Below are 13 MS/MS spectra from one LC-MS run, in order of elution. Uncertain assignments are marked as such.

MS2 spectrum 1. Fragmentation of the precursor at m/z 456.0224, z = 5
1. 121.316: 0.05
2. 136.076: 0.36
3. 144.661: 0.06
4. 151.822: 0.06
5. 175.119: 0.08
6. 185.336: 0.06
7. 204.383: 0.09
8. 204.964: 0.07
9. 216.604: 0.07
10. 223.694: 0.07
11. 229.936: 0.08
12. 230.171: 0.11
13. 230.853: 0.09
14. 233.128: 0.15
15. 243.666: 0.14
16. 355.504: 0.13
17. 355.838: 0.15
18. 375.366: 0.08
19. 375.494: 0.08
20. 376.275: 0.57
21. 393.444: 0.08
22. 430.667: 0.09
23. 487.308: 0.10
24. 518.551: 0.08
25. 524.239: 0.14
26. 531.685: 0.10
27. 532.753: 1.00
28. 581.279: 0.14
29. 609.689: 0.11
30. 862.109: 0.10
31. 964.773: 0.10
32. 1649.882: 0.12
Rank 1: unknown
Precursor neutral mass: 2275.076 Da

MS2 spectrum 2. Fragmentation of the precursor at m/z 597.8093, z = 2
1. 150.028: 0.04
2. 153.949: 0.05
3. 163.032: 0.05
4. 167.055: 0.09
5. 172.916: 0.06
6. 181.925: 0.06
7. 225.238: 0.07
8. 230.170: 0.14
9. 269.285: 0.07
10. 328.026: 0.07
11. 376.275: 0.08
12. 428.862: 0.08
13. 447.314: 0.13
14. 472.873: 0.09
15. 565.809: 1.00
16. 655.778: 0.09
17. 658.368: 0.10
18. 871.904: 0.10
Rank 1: unknown
Precursor neutral mass: 1193.604 Da

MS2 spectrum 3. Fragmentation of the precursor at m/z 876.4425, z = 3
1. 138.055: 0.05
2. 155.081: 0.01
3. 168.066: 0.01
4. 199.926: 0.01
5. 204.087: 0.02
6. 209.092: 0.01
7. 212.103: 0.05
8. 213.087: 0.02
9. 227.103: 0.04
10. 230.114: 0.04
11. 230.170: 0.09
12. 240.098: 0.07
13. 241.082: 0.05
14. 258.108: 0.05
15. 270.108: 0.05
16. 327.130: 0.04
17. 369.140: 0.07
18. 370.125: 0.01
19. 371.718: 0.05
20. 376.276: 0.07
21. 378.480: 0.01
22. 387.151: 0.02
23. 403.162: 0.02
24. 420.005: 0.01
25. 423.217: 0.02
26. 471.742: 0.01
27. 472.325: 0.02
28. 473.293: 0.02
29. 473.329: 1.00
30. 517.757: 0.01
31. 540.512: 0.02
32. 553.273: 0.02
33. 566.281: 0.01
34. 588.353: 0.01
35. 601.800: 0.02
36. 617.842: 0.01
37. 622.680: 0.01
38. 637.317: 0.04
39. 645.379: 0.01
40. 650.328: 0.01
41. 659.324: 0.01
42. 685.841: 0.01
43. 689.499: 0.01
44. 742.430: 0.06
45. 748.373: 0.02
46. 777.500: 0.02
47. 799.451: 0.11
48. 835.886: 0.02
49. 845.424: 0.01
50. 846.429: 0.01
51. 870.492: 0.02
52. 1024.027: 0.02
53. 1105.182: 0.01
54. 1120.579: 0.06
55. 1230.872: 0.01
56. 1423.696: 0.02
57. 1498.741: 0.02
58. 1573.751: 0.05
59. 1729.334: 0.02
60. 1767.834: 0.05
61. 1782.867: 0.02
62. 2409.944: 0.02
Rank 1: unassigned
Precursor neutral mass: 2626.306 Da

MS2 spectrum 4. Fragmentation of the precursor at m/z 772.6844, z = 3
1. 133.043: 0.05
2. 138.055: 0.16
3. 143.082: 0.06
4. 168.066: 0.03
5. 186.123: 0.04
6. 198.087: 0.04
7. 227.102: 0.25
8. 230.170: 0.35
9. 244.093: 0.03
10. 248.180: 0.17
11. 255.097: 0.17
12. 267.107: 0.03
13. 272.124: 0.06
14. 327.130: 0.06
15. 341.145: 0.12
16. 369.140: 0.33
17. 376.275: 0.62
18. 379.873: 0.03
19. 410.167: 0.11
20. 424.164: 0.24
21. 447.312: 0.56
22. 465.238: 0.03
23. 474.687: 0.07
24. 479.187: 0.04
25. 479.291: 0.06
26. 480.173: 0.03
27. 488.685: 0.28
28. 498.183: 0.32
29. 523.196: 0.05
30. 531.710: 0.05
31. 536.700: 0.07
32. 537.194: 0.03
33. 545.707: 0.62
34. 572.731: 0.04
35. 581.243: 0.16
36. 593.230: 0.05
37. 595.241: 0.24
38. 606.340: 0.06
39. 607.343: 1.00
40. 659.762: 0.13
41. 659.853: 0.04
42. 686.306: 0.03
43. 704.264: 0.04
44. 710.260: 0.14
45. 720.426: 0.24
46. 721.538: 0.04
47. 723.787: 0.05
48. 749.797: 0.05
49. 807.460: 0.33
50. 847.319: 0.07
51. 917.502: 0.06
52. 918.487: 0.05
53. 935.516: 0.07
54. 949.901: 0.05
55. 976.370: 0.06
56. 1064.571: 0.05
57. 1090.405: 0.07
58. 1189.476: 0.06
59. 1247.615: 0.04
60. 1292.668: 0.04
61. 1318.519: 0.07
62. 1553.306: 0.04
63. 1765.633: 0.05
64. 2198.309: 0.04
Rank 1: not identified
Precursor neutral mass: 2315.031 Da

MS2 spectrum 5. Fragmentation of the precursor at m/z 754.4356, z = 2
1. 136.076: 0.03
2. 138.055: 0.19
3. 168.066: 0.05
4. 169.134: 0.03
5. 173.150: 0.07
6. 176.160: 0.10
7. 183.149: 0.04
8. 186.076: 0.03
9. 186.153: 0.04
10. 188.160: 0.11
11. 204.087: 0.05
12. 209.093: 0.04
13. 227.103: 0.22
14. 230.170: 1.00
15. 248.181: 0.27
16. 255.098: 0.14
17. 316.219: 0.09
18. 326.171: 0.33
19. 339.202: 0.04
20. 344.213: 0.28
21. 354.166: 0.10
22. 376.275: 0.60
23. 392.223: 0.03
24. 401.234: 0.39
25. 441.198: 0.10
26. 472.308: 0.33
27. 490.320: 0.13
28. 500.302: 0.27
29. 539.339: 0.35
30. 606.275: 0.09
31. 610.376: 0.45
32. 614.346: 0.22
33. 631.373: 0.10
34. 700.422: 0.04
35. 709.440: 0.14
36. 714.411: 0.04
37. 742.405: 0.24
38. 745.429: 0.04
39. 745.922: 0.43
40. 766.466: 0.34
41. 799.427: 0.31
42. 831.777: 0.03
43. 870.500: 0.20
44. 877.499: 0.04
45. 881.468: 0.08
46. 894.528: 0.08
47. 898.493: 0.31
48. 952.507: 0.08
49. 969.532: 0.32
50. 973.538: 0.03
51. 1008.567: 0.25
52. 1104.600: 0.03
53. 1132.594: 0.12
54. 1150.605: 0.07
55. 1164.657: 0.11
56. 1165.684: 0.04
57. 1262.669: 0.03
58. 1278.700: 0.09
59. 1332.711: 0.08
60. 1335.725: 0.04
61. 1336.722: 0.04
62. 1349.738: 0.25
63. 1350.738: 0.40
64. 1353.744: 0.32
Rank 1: [TMT6plex]-NGVNQGVAYK[TMT6plex]
Match confidence: high, 99%
Bond coverage: 9 of 9 | Precursor neutral mass: 1506.857 Da | Residues whose order the peaks leave open: none
Labelled peaks: 136.076 immonium Y, 230.170 cleaved tag, 316.219 a1, 344.213 b1, 376.275 y1, 401.234 b2, 472.308 a3, 500.302 b3, 539.339 y2, 610.376 y3, 614.346 b4, 709.440 y4, 714.411 a5, 742.405 b5, 745.429 precursor-H2O++, 745.922 precursor-NH3++, 766.466 y5, 799.427 b6, 870.500 a7, 877.499 y6-NH3, 881.468 b7-NH3, 894.528 y6, 898.493 b7, 952.507 b8-NH3, 969.532 b8, 1008.567 y7, 1104.600 a9, 1132.594 b9, 1164.657 y9

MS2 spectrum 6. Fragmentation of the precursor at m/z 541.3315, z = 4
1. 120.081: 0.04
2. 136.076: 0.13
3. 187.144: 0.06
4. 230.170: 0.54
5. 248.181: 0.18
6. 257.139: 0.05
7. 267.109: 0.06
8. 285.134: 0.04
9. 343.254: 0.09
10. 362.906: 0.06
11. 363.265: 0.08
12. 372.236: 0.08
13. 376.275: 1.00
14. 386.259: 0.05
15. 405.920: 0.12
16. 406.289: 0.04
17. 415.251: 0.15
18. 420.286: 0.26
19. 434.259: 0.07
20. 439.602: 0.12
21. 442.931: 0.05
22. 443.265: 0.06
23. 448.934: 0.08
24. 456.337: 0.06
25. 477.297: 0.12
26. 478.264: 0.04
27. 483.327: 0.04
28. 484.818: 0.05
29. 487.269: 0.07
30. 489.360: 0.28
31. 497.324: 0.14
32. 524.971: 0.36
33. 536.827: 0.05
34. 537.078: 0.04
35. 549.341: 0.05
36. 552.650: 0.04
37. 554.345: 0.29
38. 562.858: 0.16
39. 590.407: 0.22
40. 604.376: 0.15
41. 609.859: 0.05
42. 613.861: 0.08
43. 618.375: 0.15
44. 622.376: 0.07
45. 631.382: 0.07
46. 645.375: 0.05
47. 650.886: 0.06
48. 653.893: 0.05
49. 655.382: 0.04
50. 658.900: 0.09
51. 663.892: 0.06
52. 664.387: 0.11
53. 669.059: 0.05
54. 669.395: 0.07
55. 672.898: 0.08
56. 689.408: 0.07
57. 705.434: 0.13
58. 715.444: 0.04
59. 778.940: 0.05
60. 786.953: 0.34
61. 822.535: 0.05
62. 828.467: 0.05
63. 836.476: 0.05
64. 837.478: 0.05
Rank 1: [TMT6plex]-LK[TMT6plex]REEETLDTIK[TMT6plex]
Match confidence: fairly high, 90%
Bond coverage: 8 of 11 | Precursor neutral mass: 2161.297 Da | Residues whose order the peaks leave open: K2-E5
Labelled peaks: 230.170 cleaved tag, 343.254 b1, 372.236 b5+++, 376.275 y1, 415.251 b6+++, 448.934 b7+++, 484.818 b4-NH3++, 489.360 y2, 524.971 b9+++, 536.827 precursor-H2O++++, 537.078 precursor-NH3++++, 549.341 b5-NH3++, 590.407 y3, 613.861 b6-NH3++, 622.376 b6++, 663.892 b7-H2O++, 664.387 b7-NH3++, 672.898 b7++, 705.434 y4, 786.953 b9++, 828.467 b10-H2O++, 837.478 b10++

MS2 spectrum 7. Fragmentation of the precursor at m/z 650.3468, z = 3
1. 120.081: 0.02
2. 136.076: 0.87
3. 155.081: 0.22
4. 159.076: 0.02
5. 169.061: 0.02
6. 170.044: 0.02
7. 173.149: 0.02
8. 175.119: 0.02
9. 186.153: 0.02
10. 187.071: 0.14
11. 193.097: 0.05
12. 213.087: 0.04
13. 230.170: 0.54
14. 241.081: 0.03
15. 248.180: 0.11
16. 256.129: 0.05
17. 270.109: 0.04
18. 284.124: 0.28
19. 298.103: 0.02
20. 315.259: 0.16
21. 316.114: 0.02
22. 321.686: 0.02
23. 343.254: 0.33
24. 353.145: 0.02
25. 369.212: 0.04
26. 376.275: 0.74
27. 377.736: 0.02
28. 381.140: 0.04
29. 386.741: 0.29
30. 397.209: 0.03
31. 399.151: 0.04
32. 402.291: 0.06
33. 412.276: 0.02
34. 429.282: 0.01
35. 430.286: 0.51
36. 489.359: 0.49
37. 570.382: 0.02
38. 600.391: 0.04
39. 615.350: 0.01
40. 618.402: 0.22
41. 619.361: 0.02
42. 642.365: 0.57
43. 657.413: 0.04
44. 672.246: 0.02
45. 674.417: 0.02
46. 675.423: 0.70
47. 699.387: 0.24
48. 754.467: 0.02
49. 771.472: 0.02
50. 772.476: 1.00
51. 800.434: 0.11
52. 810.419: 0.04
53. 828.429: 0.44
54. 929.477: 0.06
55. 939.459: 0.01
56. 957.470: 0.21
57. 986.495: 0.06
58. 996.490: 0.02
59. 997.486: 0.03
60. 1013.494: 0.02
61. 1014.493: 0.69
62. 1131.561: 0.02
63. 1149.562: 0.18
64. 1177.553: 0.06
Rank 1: [TMT6plex]-ISPDGEEGYPGELK[TMT6plex]
Match confidence: high, 99%
Bond coverage: 12 of 13 | Precursor neutral mass: 1948.019 Da | Residues whose order the peaks leave open: P3-D4
Labelled peaks: 136.076 immonium Y, 155.081 internal PG, 159.076 internal GE-CO, 169.061 internal GE-H2O, 187.071 internal GE, 213.087 internal PD, 230.170 cleaved tag, 270.109 internal PDG, 284.124 internal PGE, 298.103 internal GEE-H2O, 315.259 a1, 316.114 internal GEE, 343.254 b1, 376.275 y1, 377.736 y5-H2O++, 386.741 y5++, 397.209 internal PGEL, 399.151 internal PDGE, 402.291 a2, 412.276 b2-H2O, 430.286 b2, 489.359 y2, 600.391 y3-H2O, 618.402 y3, 642.365 b4, 657.413 y4-H2O, 675.423 y4, 699.387 b5, 754.467 y5-H2O, 772.476 y5, 800.434 a6, 810.419 b6-H2O, 828.429 b6, 929.477 a7, 939.459 b7-H2O, 957.470 b7, 986.495 a8, 996.490 b8-H2O, 1014.493 b8, 1149.562 a9, 1177.553 b9

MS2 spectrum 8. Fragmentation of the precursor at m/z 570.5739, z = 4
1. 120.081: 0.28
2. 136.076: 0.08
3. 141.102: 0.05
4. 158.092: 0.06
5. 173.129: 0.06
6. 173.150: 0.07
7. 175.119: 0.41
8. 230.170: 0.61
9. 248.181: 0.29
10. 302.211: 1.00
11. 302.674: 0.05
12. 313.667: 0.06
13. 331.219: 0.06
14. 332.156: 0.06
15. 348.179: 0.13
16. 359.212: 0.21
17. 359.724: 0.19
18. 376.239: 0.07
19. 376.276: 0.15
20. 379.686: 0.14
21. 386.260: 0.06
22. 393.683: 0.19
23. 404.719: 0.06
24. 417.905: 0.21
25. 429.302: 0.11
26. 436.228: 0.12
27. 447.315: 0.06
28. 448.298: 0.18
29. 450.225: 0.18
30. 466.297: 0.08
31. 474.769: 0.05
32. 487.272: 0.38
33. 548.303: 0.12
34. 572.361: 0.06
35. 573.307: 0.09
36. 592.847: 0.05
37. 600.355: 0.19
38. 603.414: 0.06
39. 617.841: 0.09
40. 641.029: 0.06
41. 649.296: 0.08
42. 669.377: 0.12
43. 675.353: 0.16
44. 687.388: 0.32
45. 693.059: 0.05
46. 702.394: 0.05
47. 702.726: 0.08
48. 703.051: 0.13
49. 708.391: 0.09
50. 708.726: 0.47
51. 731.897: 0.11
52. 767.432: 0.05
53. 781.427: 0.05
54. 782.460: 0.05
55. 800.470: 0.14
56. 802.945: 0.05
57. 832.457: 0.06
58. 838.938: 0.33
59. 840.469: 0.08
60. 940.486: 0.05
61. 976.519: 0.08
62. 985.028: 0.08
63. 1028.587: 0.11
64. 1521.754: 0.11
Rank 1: [TMT6plex]-EQLSLLDRFTEDAK[TMT6plex]R
Match confidence: high, 99%
Bond coverage: 11 of 14 | Precursor neutral mass: 2278.266 Da | Residues whose order the peaks leave open: L6-D7, T10-E11, A13-K14
Labelled peaks: 120.081 immonium F, 158.092 y1-NH3, 175.119 y1, 230.170 cleaved tag, 302.211 y3++, 331.219 a1, 359.212 b1, 359.724 y4++, 417.905 y8+++, 429.302 internal AK[TMT6plex], 474.769 y6++, 487.272 b2, 548.303 y7++, 572.361 a3, 592.847 b8++, 600.355 b3, 603.414 y3, 617.841 y8-NH3++, 641.029 y14+++, 669.377 b4-H2O, 675.353 y9-NH3++, 687.388 b4, 702.394 b14+++, 702.726 b14+++ iso1, 708.391 b10-NH3++, 731.897 y10-NH3++, 781.427 b11++, 782.460 b5-H2O, 800.470 b5, 838.938 b12++, 840.469 y12++, 1028.587 b7

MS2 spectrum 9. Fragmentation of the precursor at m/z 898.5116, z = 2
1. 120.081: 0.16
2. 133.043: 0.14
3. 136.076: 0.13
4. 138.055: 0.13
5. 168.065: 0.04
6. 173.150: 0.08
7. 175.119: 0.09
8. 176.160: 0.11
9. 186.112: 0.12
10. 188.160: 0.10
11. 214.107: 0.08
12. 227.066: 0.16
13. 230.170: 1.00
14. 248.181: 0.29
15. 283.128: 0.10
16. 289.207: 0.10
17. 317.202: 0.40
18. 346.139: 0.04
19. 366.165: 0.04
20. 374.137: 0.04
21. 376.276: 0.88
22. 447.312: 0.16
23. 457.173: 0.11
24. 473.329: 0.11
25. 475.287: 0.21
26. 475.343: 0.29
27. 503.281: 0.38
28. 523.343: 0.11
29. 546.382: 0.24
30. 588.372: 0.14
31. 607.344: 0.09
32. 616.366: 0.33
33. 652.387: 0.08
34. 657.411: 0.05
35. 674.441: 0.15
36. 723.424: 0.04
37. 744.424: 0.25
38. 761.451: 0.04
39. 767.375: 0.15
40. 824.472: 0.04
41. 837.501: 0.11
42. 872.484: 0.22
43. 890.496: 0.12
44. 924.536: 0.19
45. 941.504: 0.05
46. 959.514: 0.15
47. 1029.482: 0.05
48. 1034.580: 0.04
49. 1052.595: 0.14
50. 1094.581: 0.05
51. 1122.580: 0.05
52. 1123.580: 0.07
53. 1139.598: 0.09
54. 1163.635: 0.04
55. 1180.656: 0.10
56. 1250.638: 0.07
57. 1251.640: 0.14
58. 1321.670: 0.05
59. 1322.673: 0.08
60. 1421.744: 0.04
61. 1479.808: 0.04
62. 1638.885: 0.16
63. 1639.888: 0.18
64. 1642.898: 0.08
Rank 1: [TMT6plex]-SWLQQSYQAVK[TMT6plex]
Match confidence: high, 99%
Bond coverage: 10 of 10 | Precursor neutral mass: 1795.009 Da | Residues whose order the peaks leave open: none
Labelled peaks: 136.076 immonium Y, 230.170 cleaved tag, 289.207 a1, 317.202 b1, 376.276 y1, 475.287 a2, 475.343 y2, 503.281 b2, 546.382 y3, 588.372 a3, 616.366 b3, 657.411 y4-NH3, 674.441 y4, 744.424 b4, 837.501 y5, 872.484 b5, 924.536 y6, 941.504 b6-H2O, 959.514 b6, 1034.580 y7-H2O, 1052.595 y7, 1094.581 a7, 1122.580 b7, 1163.635 y8-NH3, 1180.656 y8, 1250.638 b8, 1321.670 b9, 1479.808 y10

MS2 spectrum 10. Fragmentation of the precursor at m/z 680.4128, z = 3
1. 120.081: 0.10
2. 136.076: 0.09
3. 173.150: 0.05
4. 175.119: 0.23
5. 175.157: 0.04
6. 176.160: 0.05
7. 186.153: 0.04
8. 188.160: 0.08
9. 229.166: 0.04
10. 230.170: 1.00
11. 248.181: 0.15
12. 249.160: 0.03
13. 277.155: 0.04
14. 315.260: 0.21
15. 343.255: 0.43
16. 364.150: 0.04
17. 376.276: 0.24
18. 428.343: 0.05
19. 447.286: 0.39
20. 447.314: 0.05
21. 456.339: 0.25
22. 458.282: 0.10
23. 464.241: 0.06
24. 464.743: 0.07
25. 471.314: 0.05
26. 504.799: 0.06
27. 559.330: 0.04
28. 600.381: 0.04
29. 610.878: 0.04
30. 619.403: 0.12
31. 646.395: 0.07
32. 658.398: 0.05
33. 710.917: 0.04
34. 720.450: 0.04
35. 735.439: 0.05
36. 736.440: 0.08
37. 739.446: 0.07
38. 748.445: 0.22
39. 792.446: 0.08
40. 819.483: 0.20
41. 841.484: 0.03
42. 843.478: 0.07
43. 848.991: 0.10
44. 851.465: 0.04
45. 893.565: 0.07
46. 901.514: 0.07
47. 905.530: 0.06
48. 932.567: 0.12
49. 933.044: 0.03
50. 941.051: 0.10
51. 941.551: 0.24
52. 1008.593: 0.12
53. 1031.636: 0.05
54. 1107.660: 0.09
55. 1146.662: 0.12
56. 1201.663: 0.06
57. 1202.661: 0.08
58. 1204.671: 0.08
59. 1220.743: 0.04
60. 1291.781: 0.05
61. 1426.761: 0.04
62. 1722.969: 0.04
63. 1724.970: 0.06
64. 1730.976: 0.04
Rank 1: [TMT6plex]-LLYEALVDC[Carbamidomethyl]K[TMT6plex]K[TMT6plex]
Match confidence: high, 99%
Bond coverage: 9 of 10 | Precursor neutral mass: 2038.217 Da | Residues whose order the peaks leave open: C9-K10
Labelled peaks: 136.076 immonium Y, 230.170 cleaved tag, 249.160 internal LY-CO, 277.155 internal LY, 315.260 a1, 343.255 b1, 364.150 internal YEA, 376.276 y1, 428.343 a2, 447.286 y3++, 456.339 b2, 504.799 y4++, 610.878 y6++, 619.403 b3, 646.395 y7++, 710.917 y8++, 720.450 a4, 748.445 b4, 792.446 y9++, 819.483 b5, 848.991 y10++, 893.565 y3, 932.567 b6, 1008.593 y4, 1031.636 b7, 1107.660 y5, 1146.662 b8, 1220.743 y6, 1291.781 y7
Probably co-isolated: [TMT6plex]-LDTVQGILDR, 2+, precursor 679.90. Ions: 175.119 y1, 458.282 b2, 559.330 b3, 658.398 b4, 843.478 b6, 901.514 y8

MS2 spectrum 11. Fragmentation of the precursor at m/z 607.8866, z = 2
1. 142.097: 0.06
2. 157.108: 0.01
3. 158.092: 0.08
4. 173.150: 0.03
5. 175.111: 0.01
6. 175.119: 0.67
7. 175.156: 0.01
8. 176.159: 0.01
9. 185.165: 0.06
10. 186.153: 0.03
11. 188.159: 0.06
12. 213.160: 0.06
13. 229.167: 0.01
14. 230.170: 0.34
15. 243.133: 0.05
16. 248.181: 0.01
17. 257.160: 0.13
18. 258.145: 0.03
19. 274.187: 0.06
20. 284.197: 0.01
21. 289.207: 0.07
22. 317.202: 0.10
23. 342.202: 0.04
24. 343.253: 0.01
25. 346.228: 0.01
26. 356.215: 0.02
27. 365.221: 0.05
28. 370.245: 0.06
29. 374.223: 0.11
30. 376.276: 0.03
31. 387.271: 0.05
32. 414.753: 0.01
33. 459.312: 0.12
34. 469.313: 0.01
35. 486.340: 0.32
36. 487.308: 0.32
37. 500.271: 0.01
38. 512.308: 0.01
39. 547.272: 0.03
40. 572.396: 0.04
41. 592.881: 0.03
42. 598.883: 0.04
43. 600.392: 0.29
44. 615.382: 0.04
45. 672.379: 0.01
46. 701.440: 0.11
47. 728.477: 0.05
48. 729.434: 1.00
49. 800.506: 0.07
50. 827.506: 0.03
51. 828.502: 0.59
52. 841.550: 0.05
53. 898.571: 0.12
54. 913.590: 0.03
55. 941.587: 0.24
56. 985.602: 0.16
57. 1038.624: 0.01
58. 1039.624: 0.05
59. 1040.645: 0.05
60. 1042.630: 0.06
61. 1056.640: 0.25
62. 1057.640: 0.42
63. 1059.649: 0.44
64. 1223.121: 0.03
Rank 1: [TMT6plex]-SGLLEVLVR
Match confidence: high, 99%
Bond coverage: 8 of 8 | Precursor neutral mass: 1213.759 Da | Residues whose order the peaks leave open: none
Labelled peaks: 157.108 y1-H2O, 158.092 y1-NH3, 175.119 y1, 185.165 internal VL-CO, 213.160 internal VL, 230.170 cleaved tag, 243.133 internal LE, 257.160 y2-NH3, 274.187 y2, 284.197 internal GLL, 289.207 a1, 317.202 b1, 342.202 internal LEV, 346.228 a2, 356.215 b2-H2O, 370.245 y3-NH3, 374.223 b2, 387.271 y3, 459.312 a3, 469.313 y4-NH3, 486.340 y4, 487.308 b3, 572.396 a4, 598.883 precursor-H2O++, 600.392 b4, 615.382 y5, 701.440 a5, 729.434 b5, 800.506 a6, 828.502 b6, 841.550 y7, 898.571 y8, 913.590 a7, 941.587 b7

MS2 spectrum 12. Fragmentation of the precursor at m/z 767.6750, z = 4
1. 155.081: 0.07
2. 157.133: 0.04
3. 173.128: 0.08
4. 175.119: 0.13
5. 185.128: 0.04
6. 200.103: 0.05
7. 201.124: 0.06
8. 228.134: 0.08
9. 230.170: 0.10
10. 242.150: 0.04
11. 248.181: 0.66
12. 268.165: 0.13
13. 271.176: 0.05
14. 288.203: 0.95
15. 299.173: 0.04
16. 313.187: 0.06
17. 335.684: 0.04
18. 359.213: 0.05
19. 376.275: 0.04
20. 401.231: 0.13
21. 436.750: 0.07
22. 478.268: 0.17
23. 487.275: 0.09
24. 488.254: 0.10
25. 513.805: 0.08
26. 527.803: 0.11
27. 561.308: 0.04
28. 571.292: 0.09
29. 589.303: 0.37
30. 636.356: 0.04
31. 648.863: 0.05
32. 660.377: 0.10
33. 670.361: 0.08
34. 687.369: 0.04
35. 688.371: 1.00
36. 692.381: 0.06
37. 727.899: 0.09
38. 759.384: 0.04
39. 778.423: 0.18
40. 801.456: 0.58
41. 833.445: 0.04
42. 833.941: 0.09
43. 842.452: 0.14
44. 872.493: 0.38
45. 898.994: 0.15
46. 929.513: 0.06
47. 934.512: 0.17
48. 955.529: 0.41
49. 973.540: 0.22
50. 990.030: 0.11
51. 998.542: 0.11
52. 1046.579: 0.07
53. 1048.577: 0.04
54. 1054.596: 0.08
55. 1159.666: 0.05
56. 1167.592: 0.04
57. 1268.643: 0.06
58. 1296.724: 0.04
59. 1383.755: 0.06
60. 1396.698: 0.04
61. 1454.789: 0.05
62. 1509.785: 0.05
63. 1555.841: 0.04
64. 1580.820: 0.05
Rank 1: no reliable match
Precursor neutral mass: 3066.671 Da

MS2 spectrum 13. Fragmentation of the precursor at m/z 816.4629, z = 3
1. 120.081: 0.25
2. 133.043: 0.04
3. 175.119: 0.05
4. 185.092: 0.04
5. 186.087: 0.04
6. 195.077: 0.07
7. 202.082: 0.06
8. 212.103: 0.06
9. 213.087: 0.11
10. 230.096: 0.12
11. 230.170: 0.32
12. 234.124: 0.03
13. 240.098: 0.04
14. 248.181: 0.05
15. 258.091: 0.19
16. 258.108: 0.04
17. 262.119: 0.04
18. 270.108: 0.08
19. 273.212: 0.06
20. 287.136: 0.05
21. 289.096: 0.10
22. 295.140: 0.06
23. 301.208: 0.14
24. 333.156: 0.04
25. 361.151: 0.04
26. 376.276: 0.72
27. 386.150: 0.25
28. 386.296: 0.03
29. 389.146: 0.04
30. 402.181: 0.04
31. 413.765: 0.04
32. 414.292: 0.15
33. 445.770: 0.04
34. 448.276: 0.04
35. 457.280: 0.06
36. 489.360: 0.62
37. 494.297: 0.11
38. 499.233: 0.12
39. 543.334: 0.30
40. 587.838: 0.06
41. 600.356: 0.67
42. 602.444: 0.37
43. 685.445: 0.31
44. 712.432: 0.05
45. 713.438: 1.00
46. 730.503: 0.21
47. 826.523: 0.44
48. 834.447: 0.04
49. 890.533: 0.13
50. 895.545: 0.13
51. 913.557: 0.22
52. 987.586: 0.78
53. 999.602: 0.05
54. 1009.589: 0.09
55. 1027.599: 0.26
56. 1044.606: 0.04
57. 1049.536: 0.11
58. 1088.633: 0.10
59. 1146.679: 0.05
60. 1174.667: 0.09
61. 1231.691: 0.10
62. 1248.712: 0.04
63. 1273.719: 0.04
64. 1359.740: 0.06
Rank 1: [TMT6plex]-ALEGIISNFGQTPC[Carbamidomethyl]QLLK[TMT6plex]
Match confidence: high, 99%
Bond coverage: 17 of 17 | Precursor neutral mass: 2446.367 Da | Residues whose order the peaks leave open: none
Labelled peaks: 120.081 immonium F, 133.043 immonium C(cam), 186.087 internal GQ, 202.082 internal SN, 230.096 internal PC[Carbamidomethyl]-CO, 230.170 cleaved tag, 234.124 internal NF-CO, 258.091 internal PC[Carbamidomethyl], 262.119 internal NF, 273.212 a1, 287.136 internal GQT, 289.096 internal C[Carbamidomethyl]Q, 301.208 b1, 333.156 internal FGQ, 376.276 y1, 386.150 internal PC[Carbamidomethyl]Q, 386.296 a2, 402.181 internal C[Carbamidomethyl]QL, 414.292 b2, 445.770 y5++, 489.360 y2, 494.297 y6++, 499.233 internal PC[Carbamidomethyl]QL, 543.334 b3, 600.356 b4, 602.444 y3, 685.445 a5, 713.438 b5, 730.503 y4, 826.523 b6, 890.533 y5, 895.545 b7-H2O, 913.557 b7, 987.586 y6, 999.602 a8, 1009.589 b8-H2O, 1027.599 b8, 1088.633 y7, 1146.679 a9, 1174.667 b9, 1231.691 b10, 1273.719 y9, 1359.740 b11

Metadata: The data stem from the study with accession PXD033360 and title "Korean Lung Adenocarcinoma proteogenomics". The sample analysed here came from Homo sapiens. Experimental condition: material: lung tissue; clinical group: never-smoker lung adenocarcinoma without EGFR or ALK alteration; extract: tryptic peptides, high-pH reversed-phase fraction, global proteome; fraction: 22. The peptides come from proteins digested with trypsin. Fragmentation was carried out by HCD, with Q Exactive as the instrument.